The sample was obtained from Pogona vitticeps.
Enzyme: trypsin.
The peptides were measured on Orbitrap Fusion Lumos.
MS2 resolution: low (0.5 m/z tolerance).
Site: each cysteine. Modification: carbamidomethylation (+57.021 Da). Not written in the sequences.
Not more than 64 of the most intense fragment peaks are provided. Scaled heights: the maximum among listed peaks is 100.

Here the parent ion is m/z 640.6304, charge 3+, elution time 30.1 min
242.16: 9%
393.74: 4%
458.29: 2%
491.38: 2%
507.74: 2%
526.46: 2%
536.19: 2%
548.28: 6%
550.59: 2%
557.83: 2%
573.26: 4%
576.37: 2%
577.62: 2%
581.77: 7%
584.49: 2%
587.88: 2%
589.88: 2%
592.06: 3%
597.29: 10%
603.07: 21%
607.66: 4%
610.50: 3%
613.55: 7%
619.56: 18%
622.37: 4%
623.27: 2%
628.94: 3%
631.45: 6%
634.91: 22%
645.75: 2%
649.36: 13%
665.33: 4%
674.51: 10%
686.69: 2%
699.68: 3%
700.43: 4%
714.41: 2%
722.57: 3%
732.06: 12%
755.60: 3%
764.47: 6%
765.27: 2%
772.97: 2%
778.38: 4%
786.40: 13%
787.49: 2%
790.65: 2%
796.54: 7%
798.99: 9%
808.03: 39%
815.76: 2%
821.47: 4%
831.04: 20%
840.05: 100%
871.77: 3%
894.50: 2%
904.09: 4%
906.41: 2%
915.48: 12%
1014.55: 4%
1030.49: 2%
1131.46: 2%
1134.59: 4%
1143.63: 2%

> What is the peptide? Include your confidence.
LKSEDGM(ox)EVEHTGTQSR - near certain

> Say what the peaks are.
548.28 -> y5, 649.36 -> y6, 786.40 -> y7, 393.74 -> y7^2+, 915.48 -> y8, 1014.55 -> y9, 507.74 -> y9^2+, 1143.63 -> y10, 645.75 -> y11^2+, 674.51 -> y12^2+, 732.06 -> y13^2+, 796.54 -> y14^2+, 840.05 -> y15^2+, 904.09 -> y16^2+, 603.07 -> y16^3+, 242.16 -> b2, 573.26 -> b5, 906.41 -> b8, 1134.59 -> b10, 831.04 -> y15-18^2+, 597.29 -> y16-18^3+ or y16-17^3+, 634.91 -> prec-18^3+, 787.49 -> y7 M+1

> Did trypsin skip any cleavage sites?
Missed after K2; count 1.

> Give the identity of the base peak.
m/z 840.05, ion y15^2+, the last 15 residues (SEDGMEVEHTGTQSR), charge 2+.

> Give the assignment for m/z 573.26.
The m/z 573.26 peak is b5, meaning the first 5 residues (LKSED), charge 1+.